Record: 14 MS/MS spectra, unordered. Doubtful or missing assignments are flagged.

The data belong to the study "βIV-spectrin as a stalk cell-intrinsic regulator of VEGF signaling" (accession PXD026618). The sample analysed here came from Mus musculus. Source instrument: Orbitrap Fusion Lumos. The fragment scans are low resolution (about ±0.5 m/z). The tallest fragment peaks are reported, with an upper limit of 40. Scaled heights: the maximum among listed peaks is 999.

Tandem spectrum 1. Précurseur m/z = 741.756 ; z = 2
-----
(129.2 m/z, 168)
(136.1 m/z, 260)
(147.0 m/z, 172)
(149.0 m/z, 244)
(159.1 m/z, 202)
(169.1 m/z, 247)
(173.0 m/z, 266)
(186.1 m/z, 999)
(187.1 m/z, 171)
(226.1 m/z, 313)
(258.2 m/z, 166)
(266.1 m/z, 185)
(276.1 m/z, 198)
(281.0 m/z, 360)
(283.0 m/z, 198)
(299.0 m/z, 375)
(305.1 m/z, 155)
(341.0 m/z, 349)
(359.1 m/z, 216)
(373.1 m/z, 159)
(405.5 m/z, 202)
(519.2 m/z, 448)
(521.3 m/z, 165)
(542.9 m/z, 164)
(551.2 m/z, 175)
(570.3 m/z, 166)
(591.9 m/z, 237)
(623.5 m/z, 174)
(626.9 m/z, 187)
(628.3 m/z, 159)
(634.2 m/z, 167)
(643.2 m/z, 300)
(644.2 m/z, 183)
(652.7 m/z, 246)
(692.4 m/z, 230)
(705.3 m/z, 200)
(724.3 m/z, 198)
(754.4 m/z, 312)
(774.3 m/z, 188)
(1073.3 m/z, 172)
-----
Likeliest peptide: NVS(ph)TES(ph)GENEEK (confidence 0.65) or NVST(ph)ES(ph)GENEEK (confidence 0.15) or NVS(ph)T(ph)ESGENEEK (confidence 0.15)
The site of the modification is ambiguous.
Assigned peaks for the first candidate:
-----
(129.2 m/z, 168) = y1-H2O
(136.1 m/z, 260) = none
(147.0 m/z, 172) = y1
(149.0 m/z, 244) = none
(159.1 m/z, 202) = none
(169.1 m/z, 247) = none
(173.0 m/z, 266) = none
(186.1 m/z, 999) = a2
(187.1 m/z, 171) = none
(226.1 m/z, 313) = none
(258.2 m/z, 166) = y2-H2O
(266.1 m/z, 185) = none
(276.1 m/z, 198) = y2
(281.0 m/z, 360) = none
(283.0 m/z, 198) = b3-H3PO4
(299.0 m/z, 375) = none
(305.1 m/z, 155) = none
(341.0 m/z, 349) = none
(359.1 m/z, 216) = none
(373.1 m/z, 159) = none
(405.5 m/z, 202) = none
(519.2 m/z, 448) = y4
(521.3 m/z, 165) = none
(542.9 m/z, 164) = none
(551.2 m/z, 175) = none
(570.3 m/z, 166) = none
(591.9 m/z, 237) = none
(623.5 m/z, 174) = none
(626.9 m/z, 187) = none
(628.3 m/z, 159) = none
(634.2 m/z, 167) = none
(643.2 m/z, 300) = none
(644.2 m/z, 183) = none
(652.7 m/z, 246) = none
(692.4 m/z, 230) = none
(705.3 m/z, 200) = y6
(724.3 m/z, 198) = none
(754.4 m/z, 312) = none
(774.3 m/z, 188) = y7-H3PO4
(1073.3 m/z, 172) = none
-----

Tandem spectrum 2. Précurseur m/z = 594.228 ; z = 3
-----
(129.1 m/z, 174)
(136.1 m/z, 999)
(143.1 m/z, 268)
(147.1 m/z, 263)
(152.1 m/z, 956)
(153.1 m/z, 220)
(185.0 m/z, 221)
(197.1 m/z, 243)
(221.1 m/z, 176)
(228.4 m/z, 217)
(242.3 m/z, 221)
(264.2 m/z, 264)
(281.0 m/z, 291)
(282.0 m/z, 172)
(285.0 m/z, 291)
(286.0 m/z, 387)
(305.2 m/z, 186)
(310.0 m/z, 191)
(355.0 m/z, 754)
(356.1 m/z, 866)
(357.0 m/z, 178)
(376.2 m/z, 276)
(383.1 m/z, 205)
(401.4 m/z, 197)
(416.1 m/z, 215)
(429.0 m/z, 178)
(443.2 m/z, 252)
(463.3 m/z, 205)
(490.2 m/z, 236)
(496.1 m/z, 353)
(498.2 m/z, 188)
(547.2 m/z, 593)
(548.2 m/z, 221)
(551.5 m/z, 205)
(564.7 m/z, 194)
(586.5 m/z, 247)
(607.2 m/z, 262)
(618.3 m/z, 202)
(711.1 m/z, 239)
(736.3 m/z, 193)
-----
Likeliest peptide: unidentified

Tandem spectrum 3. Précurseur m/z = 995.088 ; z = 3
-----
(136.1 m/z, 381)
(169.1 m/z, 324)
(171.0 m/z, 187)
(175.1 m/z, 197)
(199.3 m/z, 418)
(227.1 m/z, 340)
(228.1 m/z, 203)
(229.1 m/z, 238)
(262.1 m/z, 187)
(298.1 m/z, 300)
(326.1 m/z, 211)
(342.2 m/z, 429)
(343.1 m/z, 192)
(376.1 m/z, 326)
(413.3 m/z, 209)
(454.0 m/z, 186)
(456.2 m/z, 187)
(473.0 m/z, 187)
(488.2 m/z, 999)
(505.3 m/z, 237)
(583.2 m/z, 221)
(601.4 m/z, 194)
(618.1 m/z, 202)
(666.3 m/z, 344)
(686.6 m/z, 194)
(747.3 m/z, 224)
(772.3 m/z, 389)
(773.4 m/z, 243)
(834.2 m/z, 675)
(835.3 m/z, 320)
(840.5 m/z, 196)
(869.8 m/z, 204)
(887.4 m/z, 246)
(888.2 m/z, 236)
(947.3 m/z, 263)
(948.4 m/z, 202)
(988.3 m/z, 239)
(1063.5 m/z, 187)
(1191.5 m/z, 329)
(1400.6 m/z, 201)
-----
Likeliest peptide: none found

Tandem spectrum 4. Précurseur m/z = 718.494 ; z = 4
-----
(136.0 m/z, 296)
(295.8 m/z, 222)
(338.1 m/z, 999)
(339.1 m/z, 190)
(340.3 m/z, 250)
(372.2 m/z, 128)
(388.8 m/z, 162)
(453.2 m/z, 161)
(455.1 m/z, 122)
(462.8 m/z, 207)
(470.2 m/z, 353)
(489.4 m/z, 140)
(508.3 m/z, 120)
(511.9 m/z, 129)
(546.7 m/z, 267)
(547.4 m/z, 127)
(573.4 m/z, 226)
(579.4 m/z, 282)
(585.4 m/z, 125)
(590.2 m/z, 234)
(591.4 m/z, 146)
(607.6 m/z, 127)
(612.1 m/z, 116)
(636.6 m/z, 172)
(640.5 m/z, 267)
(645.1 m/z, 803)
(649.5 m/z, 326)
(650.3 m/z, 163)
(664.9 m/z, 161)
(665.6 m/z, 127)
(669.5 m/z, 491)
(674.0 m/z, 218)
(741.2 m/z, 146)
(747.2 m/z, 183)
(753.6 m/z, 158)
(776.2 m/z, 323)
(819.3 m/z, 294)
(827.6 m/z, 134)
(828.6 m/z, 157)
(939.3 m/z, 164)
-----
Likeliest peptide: no reliable match

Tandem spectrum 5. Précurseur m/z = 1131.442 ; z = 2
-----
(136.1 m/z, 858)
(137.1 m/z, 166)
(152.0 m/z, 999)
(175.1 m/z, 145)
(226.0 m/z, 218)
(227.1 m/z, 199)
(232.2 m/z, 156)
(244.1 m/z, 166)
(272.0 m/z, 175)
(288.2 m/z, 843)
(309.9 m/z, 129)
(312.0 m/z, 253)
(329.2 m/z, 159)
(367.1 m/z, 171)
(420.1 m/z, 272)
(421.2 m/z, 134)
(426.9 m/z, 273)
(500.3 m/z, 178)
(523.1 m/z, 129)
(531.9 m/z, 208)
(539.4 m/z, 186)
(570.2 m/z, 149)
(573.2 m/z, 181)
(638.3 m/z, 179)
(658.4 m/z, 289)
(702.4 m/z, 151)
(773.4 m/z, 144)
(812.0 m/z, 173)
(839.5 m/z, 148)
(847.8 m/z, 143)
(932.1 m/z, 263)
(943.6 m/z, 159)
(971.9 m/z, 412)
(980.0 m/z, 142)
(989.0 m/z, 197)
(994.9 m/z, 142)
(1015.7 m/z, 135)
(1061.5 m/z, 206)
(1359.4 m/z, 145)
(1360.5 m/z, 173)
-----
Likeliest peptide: not identified

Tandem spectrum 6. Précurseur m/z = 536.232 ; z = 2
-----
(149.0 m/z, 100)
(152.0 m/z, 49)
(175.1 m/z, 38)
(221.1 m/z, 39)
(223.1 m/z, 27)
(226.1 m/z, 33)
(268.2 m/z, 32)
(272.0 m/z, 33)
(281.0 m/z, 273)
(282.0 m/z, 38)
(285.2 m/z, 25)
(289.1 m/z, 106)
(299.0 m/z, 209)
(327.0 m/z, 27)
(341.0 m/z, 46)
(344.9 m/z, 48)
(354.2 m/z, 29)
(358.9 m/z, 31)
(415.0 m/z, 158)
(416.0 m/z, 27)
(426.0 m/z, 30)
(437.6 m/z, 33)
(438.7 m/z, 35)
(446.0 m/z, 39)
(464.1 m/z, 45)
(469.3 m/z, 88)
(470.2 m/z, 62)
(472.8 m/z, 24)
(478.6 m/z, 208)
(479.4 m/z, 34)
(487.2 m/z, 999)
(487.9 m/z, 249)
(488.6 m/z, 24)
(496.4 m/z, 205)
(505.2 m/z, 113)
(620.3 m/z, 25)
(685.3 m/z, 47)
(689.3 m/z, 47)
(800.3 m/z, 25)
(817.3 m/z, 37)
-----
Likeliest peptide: RKS(ph)DSENR (confidence 0.98)
Assigned peaks:
-----
(149.0 m/z, 100) = none
(152.0 m/z, 49) = none
(175.1 m/z, 38) = y1
(221.1 m/z, 39) = none
(223.1 m/z, 27) = none
(226.1 m/z, 33) = none
(268.2 m/z, 32) = b2-NH3
(272.0 m/z, 33) = y2-NH3
(281.0 m/z, 273) = none
(282.0 m/z, 38) = none
(285.2 m/z, 25) = b2
(289.1 m/z, 106) = y2
(299.0 m/z, 209) = none
(327.0 m/z, 27) = none
(341.0 m/z, 46) = none
(344.9 m/z, 48) = none
(354.2 m/z, 29) = b3-H3PO4
(358.9 m/z, 31) = none
(415.0 m/z, 158) = none
(416.0 m/z, 27) = none
(426.0 m/z, 30) = none
(437.6 m/z, 33) = none
(438.7 m/z, 35) = none
(446.0 m/z, 39) = none
(464.1 m/z, 45) = none
(469.3 m/z, 88) = b4-H3PO4
(470.2 m/z, 62) = none
(472.8 m/z, 24) = none
(478.6 m/z, 208) = none
(479.4 m/z, 34) = none
(487.2 m/z, 999) = precursor-H3PO4(2+)
(487.9 m/z, 249) = none
(488.6 m/z, 24) = none
(496.4 m/z, 205) = none
(505.2 m/z, 113) = y4
(620.3 m/z, 25) = y5
(685.3 m/z, 47) = b6-H3PO4
(689.3 m/z, 47) = y6-H3PO4
(800.3 m/z, 25) = none
(817.3 m/z, 37) = y7-H3PO4
-----

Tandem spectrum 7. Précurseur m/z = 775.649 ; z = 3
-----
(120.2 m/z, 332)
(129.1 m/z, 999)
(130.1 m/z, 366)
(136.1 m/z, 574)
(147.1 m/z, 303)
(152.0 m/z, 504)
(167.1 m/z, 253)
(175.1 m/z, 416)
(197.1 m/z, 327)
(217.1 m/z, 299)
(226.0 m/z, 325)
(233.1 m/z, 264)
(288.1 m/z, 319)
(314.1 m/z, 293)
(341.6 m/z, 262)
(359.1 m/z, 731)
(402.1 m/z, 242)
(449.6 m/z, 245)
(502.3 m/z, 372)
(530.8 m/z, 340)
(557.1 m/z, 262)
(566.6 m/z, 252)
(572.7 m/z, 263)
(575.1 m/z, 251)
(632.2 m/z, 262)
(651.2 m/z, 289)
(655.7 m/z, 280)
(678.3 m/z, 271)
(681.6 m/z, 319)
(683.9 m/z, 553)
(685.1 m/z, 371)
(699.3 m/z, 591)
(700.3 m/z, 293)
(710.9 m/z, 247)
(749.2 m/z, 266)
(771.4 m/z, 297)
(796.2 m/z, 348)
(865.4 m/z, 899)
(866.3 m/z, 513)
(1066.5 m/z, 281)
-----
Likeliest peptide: unassigned

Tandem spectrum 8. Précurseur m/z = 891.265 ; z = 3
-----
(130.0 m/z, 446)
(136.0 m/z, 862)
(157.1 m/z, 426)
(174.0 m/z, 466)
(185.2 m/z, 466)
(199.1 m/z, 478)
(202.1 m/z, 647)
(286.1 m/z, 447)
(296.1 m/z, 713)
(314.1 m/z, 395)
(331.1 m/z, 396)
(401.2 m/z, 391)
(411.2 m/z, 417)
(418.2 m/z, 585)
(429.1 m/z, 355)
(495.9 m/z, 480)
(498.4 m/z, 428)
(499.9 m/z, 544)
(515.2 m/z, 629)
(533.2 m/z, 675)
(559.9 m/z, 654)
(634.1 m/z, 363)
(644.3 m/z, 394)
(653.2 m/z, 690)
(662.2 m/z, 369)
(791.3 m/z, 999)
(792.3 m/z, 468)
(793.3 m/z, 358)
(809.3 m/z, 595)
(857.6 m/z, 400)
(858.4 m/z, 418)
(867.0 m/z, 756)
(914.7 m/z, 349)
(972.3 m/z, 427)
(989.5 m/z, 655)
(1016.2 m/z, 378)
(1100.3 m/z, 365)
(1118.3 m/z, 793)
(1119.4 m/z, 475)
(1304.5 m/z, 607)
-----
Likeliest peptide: NSES(ph)DMDS(ph)EDGEES(ph)EEEDRDK (confidence 0.98)
Assigned peaks:
-----
(130.0 m/z, 446) = none
(136.0 m/z, 862) = none
(157.1 m/z, 426) = none
(174.0 m/z, 466) = a2
(185.2 m/z, 466) = none
(199.1 m/z, 478) = none
(202.1 m/z, 647) = b2
(286.1 m/z, 447) = none
(296.1 m/z, 713) = none
(314.1 m/z, 395) = b3-NH3
(331.1 m/z, 396) = b3
(401.2 m/z, 391) = none
(411.2 m/z, 417) = none
(418.2 m/z, 585) = y3
(429.1 m/z, 355) = none
(495.9 m/z, 480) = none
(498.4 m/z, 428) = none
(499.9 m/z, 544) = none
(515.2 m/z, 629) = b5-H3PO4
(533.2 m/z, 675) = y4
(559.9 m/z, 654) = none
(634.1 m/z, 363) = none
(644.3 m/z, 394) = none
(653.2 m/z, 690) = none
(662.2 m/z, 369) = y5
(791.3 m/z, 999) = y6
(792.3 m/z, 468) = y6 iso1
(793.3 m/z, 358) = none
(809.3 m/z, 595) = none
(857.6 m/z, 400) = none
(858.4 m/z, 418) = none
(867.0 m/z, 756) = none
(914.7 m/z, 349) = none
(972.3 m/z, 427) = none
(989.5 m/z, 655) = y8-H3PO4
(1016.2 m/z, 378) = none
(1100.3 m/z, 365) = none
(1118.3 m/z, 793) = none
(1119.4 m/z, 475) = none
(1304.5 m/z, 607) = none
-----

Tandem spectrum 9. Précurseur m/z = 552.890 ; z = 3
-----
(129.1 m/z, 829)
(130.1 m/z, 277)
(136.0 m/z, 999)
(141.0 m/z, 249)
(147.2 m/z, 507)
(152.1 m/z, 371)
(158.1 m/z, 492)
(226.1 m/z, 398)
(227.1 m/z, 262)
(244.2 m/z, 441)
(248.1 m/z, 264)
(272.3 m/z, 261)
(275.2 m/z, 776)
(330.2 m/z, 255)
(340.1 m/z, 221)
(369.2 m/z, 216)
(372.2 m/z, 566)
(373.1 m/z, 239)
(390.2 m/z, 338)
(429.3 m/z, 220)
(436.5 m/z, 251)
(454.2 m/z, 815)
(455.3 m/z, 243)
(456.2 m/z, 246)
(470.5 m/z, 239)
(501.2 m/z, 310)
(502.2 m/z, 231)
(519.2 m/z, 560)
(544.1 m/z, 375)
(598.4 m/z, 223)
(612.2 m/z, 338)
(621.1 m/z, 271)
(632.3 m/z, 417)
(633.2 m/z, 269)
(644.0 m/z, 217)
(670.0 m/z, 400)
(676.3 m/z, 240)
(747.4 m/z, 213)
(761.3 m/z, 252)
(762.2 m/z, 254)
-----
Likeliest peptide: NAS(ph)TS(ph)FQELEDKK (confidence 0.35) or NAST(ph)S(ph)FQELEDKK (confidence 0.30) or NAS(ph)T(ph)SFQELEDKK (confidence 0.30)
The site of the modification is ambiguous.
Assigned peaks for the first candidate:
-----
(129.1 m/z, 829) = y1-H2O
(130.1 m/z, 277) = none
(136.0 m/z, 999) = none
(141.0 m/z, 249) = none
(147.2 m/z, 507) = y1
(152.1 m/z, 371) = none
(158.1 m/z, 492) = a2
(226.1 m/z, 398) = none
(227.1 m/z, 262) = none
(244.2 m/z, 441) = none
(248.1 m/z, 264) = none
(272.3 m/z, 261) = none
(275.2 m/z, 776) = y2
(330.2 m/z, 255) = none
(340.1 m/z, 221) = none
(369.2 m/z, 216) = none
(372.2 m/z, 566) = none
(373.1 m/z, 239) = none
(390.2 m/z, 338) = y3
(429.3 m/z, 220) = none
(436.5 m/z, 251) = none
(454.2 m/z, 815) = b4
(455.3 m/z, 243) = b4 iso1
(456.2 m/z, 246) = none
(470.5 m/z, 239) = none
(501.2 m/z, 310) = none
(502.2 m/z, 231) = none
(519.2 m/z, 560) = y4
(544.1 m/z, 375) = none
(598.4 m/z, 223) = none
(612.2 m/z, 338) = none
(621.1 m/z, 271) = b5
(632.3 m/z, 417) = y5
(633.2 m/z, 269) = none
(644.0 m/z, 217) = y10-H2O(2+)
(670.0 m/z, 400) = none
(676.3 m/z, 240) = none
(747.4 m/z, 213) = none
(761.3 m/z, 252) = y6
(762.2 m/z, 254) = none
-----

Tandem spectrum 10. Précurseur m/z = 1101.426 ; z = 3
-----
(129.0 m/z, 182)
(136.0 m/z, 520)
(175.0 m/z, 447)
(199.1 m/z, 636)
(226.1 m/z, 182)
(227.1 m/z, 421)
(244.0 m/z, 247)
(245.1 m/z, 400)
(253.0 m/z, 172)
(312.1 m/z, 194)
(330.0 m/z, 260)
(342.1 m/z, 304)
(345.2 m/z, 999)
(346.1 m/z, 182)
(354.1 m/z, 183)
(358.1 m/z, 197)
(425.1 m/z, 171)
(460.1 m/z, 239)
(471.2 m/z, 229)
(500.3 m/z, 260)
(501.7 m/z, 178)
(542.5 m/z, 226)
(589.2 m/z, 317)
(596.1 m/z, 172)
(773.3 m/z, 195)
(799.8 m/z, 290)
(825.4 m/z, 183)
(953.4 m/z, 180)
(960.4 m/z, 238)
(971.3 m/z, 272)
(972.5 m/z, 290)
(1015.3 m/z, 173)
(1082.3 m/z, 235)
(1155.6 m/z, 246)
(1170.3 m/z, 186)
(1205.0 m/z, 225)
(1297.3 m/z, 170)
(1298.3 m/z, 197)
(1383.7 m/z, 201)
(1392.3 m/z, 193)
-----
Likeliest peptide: unidentified

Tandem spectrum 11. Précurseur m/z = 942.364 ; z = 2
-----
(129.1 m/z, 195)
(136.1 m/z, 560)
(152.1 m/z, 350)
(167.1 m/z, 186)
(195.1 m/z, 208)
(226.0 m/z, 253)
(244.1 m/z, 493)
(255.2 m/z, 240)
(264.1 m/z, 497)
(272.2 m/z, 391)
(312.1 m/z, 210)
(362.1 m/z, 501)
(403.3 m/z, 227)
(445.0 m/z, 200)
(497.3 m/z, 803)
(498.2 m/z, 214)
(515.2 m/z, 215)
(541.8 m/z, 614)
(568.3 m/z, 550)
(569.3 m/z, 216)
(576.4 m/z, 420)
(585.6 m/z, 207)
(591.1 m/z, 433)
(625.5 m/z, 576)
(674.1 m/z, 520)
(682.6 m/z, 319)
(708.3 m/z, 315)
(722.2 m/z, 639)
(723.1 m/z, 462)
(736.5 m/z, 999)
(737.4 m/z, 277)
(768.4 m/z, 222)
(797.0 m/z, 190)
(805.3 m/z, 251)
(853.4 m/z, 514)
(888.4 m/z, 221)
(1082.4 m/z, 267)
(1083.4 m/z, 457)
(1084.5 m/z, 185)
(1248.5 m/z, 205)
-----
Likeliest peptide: ENPPS(ph)PPT(ph)S(ph)PAAPQPR with an M+1 precursor (confidence 0.99)
Assigned peaks:
-----
(129.1 m/z, 195) = none
(136.1 m/z, 560) = none
(152.1 m/z, 350) = none
(167.1 m/z, 186) = none
(195.1 m/z, 208) = none
(226.0 m/z, 253) = b2-H2O
(244.1 m/z, 493) = b2
(255.2 m/z, 240) = y2-NH3
(264.1 m/z, 497) = none
(272.2 m/z, 391) = y2
(312.1 m/z, 210) = none
(362.1 m/z, 501) = none
(403.3 m/z, 227) = y8-H3PO4(2+)
(445.0 m/z, 200) = none
(497.3 m/z, 803) = y4
(498.2 m/z, 214) = y4 iso1
(515.2 m/z, 215) = none
(541.8 m/z, 614) = none
(568.3 m/z, 550) = y5
(569.3 m/z, 216) = y5 iso1
(576.4 m/z, 420) = none
(585.6 m/z, 207) = none
(591.1 m/z, 433) = y10(2+) or y11-H3PO4(2+)
(625.5 m/z, 576) = none
(674.1 m/z, 520) = none
(682.6 m/z, 319) = none
(708.3 m/z, 315) = none
(722.2 m/z, 639) = none
(723.1 m/z, 462) = none
(736.5 m/z, 999) = y7
(737.4 m/z, 277) = y7 iso1
(768.4 m/z, 222) = none
(797.0 m/z, 190) = none
(805.3 m/z, 251) = y8-H3PO4
(853.4 m/z, 514) = none
(888.4 m/z, 221) = none
(1082.4 m/z, 267) = none
(1083.4 m/z, 457) = y10-H3PO4
(1084.5 m/z, 185) = none
(1248.5 m/z, 205) = none
-----

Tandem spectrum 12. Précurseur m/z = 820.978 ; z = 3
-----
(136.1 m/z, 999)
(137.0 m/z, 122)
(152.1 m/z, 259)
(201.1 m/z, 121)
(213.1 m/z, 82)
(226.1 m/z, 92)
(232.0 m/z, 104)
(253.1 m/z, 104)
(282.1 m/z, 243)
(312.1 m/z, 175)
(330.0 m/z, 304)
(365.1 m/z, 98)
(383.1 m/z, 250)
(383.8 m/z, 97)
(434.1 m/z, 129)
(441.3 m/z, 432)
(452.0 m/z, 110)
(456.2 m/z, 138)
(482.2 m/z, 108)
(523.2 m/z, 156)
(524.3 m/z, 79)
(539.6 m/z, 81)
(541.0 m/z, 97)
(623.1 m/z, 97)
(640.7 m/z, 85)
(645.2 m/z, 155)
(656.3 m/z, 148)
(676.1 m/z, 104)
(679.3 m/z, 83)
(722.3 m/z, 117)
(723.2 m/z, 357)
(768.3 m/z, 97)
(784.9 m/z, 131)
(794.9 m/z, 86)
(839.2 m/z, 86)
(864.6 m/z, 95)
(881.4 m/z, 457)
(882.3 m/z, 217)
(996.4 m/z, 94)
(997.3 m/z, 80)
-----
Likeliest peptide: not identified

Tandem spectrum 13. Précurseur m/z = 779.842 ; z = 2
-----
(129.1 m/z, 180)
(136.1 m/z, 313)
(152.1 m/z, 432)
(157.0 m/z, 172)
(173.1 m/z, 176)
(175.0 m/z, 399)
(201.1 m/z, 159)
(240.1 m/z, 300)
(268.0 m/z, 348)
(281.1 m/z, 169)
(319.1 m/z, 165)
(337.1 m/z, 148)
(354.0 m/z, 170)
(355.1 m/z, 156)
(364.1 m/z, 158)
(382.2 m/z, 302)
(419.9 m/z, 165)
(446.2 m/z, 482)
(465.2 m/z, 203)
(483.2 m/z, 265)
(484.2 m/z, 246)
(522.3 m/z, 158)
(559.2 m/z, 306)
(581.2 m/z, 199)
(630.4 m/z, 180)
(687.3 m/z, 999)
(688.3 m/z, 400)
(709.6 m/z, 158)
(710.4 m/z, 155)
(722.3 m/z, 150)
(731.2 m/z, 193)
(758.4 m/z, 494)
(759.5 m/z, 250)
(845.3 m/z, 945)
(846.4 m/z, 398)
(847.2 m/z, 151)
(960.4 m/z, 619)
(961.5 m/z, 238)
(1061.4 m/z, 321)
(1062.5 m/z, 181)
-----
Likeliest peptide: ES(ph)SNTDSAGALGTLR (confidence 0.55) or ESS(ph)NTDSAGALGTLR (confidence 0.40)
The site of the modification is ambiguous.
Assigned peaks for the first candidate:
-----
(129.1 m/z, 180) = none
(136.1 m/z, 313) = none
(152.1 m/z, 432) = none
(157.0 m/z, 172) = y1-H2O
(173.1 m/z, 176) = none
(175.0 m/z, 399) = y1
(201.1 m/z, 159) = none
(240.1 m/z, 300) = none
(268.0 m/z, 348) = none
(281.1 m/z, 169) = none
(319.1 m/z, 165) = none
(337.1 m/z, 148) = none
(354.0 m/z, 170) = none
(355.1 m/z, 156) = none
(364.1 m/z, 158) = none
(382.2 m/z, 302) = none
(419.9 m/z, 165) = none
(446.2 m/z, 482) = y4
(465.2 m/z, 203) = none
(483.2 m/z, 265) = none
(484.2 m/z, 246) = none
(522.3 m/z, 158) = y11-H2O(2+)
(559.2 m/z, 306) = y5
(581.2 m/z, 199) = b5-H2O
(630.4 m/z, 180) = y6
(687.3 m/z, 999) = y7
(688.3 m/z, 400) = y7 iso1
(709.6 m/z, 158) = none
(710.4 m/z, 155) = none
(722.3 m/z, 150) = none
(731.2 m/z, 193) = precursor-H3PO4(2+)
(758.4 m/z, 494) = y8
(759.5 m/z, 250) = y8 iso1
(845.3 m/z, 945) = y9
(846.4 m/z, 398) = y9 iso1
(847.2 m/z, 151) = none
(960.4 m/z, 619) = y10
(961.5 m/z, 238) = y10 iso1
(1061.4 m/z, 321) = y11
(1062.5 m/z, 181) = y11 iso1
-----

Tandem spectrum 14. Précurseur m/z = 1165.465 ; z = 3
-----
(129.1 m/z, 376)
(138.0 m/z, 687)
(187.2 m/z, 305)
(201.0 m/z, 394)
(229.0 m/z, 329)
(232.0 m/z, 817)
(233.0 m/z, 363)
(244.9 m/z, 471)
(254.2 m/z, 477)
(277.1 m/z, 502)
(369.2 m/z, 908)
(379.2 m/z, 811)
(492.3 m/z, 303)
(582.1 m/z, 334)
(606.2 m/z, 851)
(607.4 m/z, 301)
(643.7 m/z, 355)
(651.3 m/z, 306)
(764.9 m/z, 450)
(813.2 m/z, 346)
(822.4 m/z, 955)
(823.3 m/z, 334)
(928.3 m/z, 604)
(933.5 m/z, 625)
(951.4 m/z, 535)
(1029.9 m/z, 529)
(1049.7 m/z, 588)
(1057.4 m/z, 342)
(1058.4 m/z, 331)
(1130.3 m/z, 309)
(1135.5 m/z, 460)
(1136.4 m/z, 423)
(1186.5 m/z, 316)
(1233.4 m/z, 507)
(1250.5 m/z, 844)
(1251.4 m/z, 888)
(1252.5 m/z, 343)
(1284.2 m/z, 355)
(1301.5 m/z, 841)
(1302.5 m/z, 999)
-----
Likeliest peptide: RPDGEEEDEEDIDLFEDIDS(ph)DESEGGLFGR (confidence 0.85) or RPDGEEEDEEDIDLFEDIDSDES(ph)EGGLFGR (confidence 0.10)
The site of the modification is ambiguous.
Assigned peaks for the first candidate:
-----
(129.1 m/z, 376) = a1
(138.0 m/z, 687) = none
(187.2 m/z, 305) = none
(201.0 m/z, 394) = none
(229.0 m/z, 329) = none
(232.0 m/z, 817) = y2
(233.0 m/z, 363) = none
(244.9 m/z, 471) = none
(254.2 m/z, 477) = b2
(277.1 m/z, 502) = none
(369.2 m/z, 908) = b3
(379.2 m/z, 811) = y3
(492.3 m/z, 303) = y4
(582.1 m/z, 334) = none
(606.2 m/z, 851) = y6
(607.4 m/z, 301) = y6 iso1
(643.7 m/z, 355) = none
(651.3 m/z, 306) = b11(2+)
(764.9 m/z, 450) = none
(813.2 m/z, 346) = none
(822.4 m/z, 955) = y8
(823.3 m/z, 334) = y8 iso1
(928.3 m/z, 604) = b8
(933.5 m/z, 625) = none
(951.4 m/z, 535) = y9
(1029.9 m/z, 529) = none
(1049.7 m/z, 588) = none
(1057.4 m/z, 342) = b9
(1058.4 m/z, 331) = none
(1130.3 m/z, 309) = none
(1135.5 m/z, 460) = y11-H3PO4
(1136.4 m/z, 423) = none
(1186.5 m/z, 316) = b10
(1233.4 m/z, 507) = y11
(1250.5 m/z, 844) = y12-H3PO4
(1251.4 m/z, 888) = none
(1252.5 m/z, 343) = none
(1284.2 m/z, 355) = y22(2+)
(1301.5 m/z, 841) = b11
(1302.5 m/z, 999) = none
-----